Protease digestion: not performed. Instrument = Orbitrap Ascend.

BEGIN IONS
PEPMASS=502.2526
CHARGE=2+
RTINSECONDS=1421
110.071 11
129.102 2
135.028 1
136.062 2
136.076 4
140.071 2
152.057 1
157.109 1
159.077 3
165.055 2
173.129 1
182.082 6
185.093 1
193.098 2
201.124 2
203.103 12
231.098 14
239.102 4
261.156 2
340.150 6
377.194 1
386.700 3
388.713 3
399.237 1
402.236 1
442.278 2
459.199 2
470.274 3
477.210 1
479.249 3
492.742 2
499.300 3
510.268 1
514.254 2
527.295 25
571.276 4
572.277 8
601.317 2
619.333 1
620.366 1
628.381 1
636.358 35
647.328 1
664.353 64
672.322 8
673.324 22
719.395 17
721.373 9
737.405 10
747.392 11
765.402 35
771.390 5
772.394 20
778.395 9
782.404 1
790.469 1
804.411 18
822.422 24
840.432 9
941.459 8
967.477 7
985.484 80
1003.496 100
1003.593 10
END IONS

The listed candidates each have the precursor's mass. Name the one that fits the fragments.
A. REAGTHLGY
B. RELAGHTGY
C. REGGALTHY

B fits best. The matched b and y ions number 5 for A, 10 for B and 2 for C.

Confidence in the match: 0.99
Peaks accounted for:
H immonium: 110.071
Y immonium: 136.076
y1+: 182.082
y2+: 239.102
y3+: 340.150
b3+: 399.237
a4+: 442.278
y4-H2O+: 459.199
b4+: 470.274
y4+: 477.210
a5+: 499.300
b5-NH3+: 510.268
b5+: 527.295
a6+: 636.358
b6-NH3+: 647.328
b6+: 664.353
a7+: 737.405
b7-H2O+: 747.392
b7+: 765.402
b8-H2O+: 804.411
b8+: 822.422
precursor+: 1003.496